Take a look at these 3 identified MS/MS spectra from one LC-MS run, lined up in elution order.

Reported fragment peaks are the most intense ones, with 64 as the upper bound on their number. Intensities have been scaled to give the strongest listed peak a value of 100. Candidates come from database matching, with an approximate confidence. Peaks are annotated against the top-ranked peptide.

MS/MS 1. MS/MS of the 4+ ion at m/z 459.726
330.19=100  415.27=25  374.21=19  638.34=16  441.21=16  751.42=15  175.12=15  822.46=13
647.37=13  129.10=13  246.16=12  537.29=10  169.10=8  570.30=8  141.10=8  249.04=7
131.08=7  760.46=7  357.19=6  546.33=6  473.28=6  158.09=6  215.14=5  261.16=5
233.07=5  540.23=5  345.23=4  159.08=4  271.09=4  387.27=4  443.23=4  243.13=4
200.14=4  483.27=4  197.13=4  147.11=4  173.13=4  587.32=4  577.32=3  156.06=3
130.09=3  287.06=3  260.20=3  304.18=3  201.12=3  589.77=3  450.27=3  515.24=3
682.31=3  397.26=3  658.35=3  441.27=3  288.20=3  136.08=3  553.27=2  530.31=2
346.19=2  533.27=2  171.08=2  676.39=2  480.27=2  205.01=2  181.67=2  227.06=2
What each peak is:
ion	m/z
y1 +R	175.12
y2 +A	246.16
y3 +Q	374.21
y4 +V	473.28
y5 +N	587.32
b2 +AK	200.14
b10 2+	540.23
b11 2+ +V	589.77
y1-NH3	158.09
y3-NH3	357.19
y5-NH3	570.30
Leading candidate: AKIESENPDAVANVQAR + an aluminium ion in place of three protons (+23.958 Da) (site open) - 0.90
Source protein: Meromycolate extension acyl carrier protein (acpM, P9WQF3)
Species: Mycobacterium tuberculosis

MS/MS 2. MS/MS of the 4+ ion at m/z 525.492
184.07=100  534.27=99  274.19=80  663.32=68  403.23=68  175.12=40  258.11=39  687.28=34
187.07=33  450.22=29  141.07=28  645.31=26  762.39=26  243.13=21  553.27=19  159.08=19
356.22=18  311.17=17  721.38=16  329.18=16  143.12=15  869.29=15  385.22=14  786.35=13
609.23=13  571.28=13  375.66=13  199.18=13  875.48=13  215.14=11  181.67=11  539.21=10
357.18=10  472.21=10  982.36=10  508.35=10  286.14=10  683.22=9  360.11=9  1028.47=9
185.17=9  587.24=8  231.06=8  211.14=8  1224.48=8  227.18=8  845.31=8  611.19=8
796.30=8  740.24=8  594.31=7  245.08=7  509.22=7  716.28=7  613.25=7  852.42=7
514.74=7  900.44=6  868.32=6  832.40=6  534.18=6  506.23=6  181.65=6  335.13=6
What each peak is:
ion	m/z
y1 +R	175.12
y2 +V	274.19
y3 +E	403.23
y4 +M	534.27
y5 +E	663.32
y6 +V	762.39
y7 +L	875.48
y8 +E(+23.96)	1028.47
y8 2+	514.74
y9 2+ +L	571.28
b2 +AD	187.07
b3 +A	258.11
b4 +V	357.18
b5 +D	472.21
b6 +D	587.24
b7 +E	716.28
b8 +E	845.31
b11 +LLE(+23.96)	1224.48
y3-H2O	385.22
y5-H2O	645.31
y8-NH3 2+	506.23
a2	159.08
a4	329.18
int. LL-CO	199.18
int. EL-CO	215.14
int. LL	227.18
int. DD	231.06
int. EL	243.13
int. DE	245.08
int. DAV	286.14
int. ELL	356.22
int. DDE	360.11
int. ELLE(+23.96)	509.22
Leading candidate: ADAVDDEELLELVEMEVR and an aluminium ion in place of three protons (+23.958 Da), position not fixed by the fragments - 0.90
Source protein: Elongation factor Tu (tuf, P9WNN1)
Species: Mycobacterium tuberculosis

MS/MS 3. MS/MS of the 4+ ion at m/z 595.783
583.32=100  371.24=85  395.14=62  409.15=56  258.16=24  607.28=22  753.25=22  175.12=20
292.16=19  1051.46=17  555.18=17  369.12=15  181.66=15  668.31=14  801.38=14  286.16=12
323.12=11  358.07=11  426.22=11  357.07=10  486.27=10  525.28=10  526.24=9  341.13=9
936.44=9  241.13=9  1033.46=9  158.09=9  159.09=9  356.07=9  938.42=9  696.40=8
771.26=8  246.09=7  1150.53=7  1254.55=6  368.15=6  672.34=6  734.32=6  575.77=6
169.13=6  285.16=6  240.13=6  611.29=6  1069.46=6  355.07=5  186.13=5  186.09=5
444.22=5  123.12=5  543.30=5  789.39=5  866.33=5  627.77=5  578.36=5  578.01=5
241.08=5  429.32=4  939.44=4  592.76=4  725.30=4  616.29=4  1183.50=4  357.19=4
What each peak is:
ion	m/z
y1 +R	175.12
y3 +PV	371.24
y4 +D	486.27
y5 +P	583.32
y5 2+	292.16
y6 +I	696.40
y8 +E(+23.96)S	936.44
y9 +D	1051.46
y9 2+	526.24
y10 +V	1150.53
y10 2+	575.77
y11 2+ +A	611.29
y12 2+ +N	668.31
b2 +WV	286.16
b3 +A	357.19
b4 +S	444.22
b5 +V	543.30
b6 +E	672.34
b7 +E	801.38
y1-NH3	158.09
y9-H2O	1033.46
b4-H2O	426.22
b5-H2O	525.28
a2	258.16
int. NA	186.09
int. MN	246.09
int. NAV	285.16
Imm-W	159.09
Leading candidate: WVASVEELMNAVDESIPDPVR and an aluminium ion in place of three protons (+23.958 Da), position not fixed by the fragments - 0.90
Source protein: Elongation factor Tu (tuf, P9WNN1)
Species: Mycobacterium tuberculosis

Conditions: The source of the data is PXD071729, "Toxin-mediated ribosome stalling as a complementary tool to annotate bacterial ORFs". The material is from Mycobacterium tuberculosis H37Rv. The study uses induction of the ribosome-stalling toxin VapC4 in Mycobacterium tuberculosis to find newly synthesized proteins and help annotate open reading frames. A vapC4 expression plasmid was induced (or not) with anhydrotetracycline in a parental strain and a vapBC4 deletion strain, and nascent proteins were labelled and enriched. Proteolysis was carried out with trypsin. Which instrument? Orbitrap Eclipse.